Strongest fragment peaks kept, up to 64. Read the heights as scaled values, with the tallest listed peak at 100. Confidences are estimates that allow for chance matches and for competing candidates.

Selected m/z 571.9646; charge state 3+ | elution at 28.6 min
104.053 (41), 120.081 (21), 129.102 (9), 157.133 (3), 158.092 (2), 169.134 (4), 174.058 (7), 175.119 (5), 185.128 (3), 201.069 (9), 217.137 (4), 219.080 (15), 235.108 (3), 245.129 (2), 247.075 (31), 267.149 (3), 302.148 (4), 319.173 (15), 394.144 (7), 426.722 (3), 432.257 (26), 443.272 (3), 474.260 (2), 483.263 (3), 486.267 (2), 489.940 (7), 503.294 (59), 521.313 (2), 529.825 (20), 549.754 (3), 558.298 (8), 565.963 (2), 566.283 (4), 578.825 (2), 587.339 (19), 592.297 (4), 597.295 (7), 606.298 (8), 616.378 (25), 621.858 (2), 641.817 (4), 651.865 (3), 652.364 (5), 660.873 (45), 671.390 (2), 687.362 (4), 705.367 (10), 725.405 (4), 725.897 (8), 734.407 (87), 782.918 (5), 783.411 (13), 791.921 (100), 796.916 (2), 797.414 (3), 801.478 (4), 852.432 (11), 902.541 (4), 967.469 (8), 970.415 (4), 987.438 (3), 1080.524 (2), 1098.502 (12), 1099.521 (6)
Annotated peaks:
| m/z | ion |
|---|---|
| 104.053 | immonium M |
| 120.081 | immonium F |
| 157.133 | int IA-CO |
| 158.092 | y1-NH3 |
| 175.119 | y1 |
| 185.128 | int IA |
| 219.080 | a2 |
| 247.075 | b2 |
| 302.148 | y3-NH3 |
| 319.173 | y3 |
| 394.144 | b3 |
| 432.257 | y4 |
| 443.272 | int RTGK |
| 486.267 | y5-NH3 |
| 489.940 | y13 3+ |
| 503.294 | y5 |
| 521.313 | y10-NH3 2+ |
| 529.825 | y10 2+ |
| 549.754 | b9 2+ |
| 565.963 | precursor-H2O 3+ |
| 566.283 | precursor-NH3 3+ |
| 578.825 | y11-NH3 2+ |
| 587.339 | y11 2+ |
| 597.295 | b10-H2O 2+ |
| 606.298 | b10 2+ |
| 616.378 | y6 |
| 641.817 | b11 2+ |
| 651.865 | y12-H2O 2+ |
| 652.364 | y12-NH3 2+ |
| 660.873 | y12 2+ |
| 725.405 | y13-H2O 2+ |
| 725.897 | y13-NH3 2+ |
| 734.407 | y13 2+ |
| 782.918 | y14-H2O 2+ |
| 783.411 | y14-NH3 2+ |
| 791.921 | y14 2+ |
| 902.541 | y9 |
| 970.415 | b8 |
| 1098.502 | b9 |
Candidate: MDFFDRTGKIAIGSR (0.99)
Calculated monoisotopic mass: 1712.8668 Da
Mass error: +3.0 ppm
Matched intensity: 84%
Cleavages seen: 12 of 14
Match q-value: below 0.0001
Organism: Akkermansia muciniphila
Precursor neutral mass: 1712.872 Da
Order not shown by the fragments: T7-G8, G13-S14

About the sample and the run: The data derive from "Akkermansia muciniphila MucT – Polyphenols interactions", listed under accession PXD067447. Sample: Akkermansia muciniphila ATCC BAA-835. Experimental condition: strain: MucT (ATCC BAA-835); material: cells; medium: basal medium; treatment: vehicle control; time: 12 h. The protease used was trypsin. The peptide ions were fragmented by HCD; the mass spectrometer was Orbitrap Exploris 480.